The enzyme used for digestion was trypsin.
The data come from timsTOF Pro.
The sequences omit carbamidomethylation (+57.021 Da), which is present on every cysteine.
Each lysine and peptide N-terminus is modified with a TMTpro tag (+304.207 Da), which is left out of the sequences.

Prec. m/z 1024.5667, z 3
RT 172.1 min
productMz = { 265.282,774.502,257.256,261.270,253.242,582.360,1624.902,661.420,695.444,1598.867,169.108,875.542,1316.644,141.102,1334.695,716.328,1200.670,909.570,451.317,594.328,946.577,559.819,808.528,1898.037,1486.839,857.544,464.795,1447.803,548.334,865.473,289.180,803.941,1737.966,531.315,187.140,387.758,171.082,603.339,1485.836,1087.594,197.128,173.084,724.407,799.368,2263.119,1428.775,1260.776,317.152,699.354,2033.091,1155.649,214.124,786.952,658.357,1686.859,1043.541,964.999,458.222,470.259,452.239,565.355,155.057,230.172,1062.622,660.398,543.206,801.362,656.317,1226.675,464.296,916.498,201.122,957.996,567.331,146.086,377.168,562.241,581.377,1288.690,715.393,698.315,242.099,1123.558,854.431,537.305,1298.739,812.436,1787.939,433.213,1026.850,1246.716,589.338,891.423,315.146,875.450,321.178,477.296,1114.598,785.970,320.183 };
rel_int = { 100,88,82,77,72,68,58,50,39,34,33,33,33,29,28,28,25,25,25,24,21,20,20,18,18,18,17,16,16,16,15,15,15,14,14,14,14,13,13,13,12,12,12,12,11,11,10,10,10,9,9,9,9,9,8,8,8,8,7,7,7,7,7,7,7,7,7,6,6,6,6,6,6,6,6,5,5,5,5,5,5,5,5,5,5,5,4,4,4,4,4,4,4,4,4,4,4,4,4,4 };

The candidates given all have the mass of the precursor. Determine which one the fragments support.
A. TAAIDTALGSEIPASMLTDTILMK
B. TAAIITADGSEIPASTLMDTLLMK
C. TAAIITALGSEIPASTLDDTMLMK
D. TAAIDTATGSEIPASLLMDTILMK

B fits best.

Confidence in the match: 99%
Peak assignments: internal STLM (433.213), y1 (451.317), internal PASTL (470.259), b2 (477.296), b3 (548.334), y2 (582.360), b4 (661.420), y3 (695.444), b5 (774.502), y12-18^2 (803.941), y4 (808.528), b6-18 (857.544), b6 (875.542), y5 (909.570), b7 (946.577), y7 (1155.649), b11 (1334.695), b12 (1447.803), y12 (1624.902), y13 (1737.966)